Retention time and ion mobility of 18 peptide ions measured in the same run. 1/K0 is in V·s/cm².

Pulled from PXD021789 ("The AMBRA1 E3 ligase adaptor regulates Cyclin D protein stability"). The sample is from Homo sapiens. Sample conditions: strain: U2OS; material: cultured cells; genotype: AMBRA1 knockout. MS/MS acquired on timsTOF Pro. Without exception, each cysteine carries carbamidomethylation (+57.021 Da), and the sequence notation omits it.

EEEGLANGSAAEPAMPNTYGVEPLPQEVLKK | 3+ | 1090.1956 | 24.3 min | 1.133
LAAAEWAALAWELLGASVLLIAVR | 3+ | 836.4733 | 47.3 min | 1.100
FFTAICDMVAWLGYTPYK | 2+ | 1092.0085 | 41.0 min | 1.237
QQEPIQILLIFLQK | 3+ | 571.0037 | 42.2 min | 0.878
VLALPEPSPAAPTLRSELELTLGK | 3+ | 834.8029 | 30.6 min | 1.003
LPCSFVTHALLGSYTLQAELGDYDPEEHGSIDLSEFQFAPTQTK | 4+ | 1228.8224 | 36.7 min | 1.062
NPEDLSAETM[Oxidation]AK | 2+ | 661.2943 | 8.1 min | 0.956
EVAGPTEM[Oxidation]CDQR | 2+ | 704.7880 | 3.6 min | 0.953
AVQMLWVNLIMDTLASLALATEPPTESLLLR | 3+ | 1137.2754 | 47.3 min | 1.153
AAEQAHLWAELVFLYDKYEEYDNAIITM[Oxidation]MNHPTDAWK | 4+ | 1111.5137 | 41.4 min | 1.153
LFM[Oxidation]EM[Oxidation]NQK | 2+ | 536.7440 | 5.3 min | 0.862
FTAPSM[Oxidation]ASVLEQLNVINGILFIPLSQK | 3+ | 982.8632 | 44.0 min | 1.162
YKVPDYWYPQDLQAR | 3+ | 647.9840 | 22.5 min | 0.860
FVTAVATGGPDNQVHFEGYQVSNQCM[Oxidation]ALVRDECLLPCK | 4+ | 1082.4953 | 25.5 min | 1.176
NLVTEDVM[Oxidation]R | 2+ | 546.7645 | 10.6 min | 0.884
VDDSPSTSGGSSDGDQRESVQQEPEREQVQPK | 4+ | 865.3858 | 8.7 min | 1.022
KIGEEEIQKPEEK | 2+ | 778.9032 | 6.4 min | 1.011
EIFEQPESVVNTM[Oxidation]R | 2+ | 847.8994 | 18.1 min | 1.083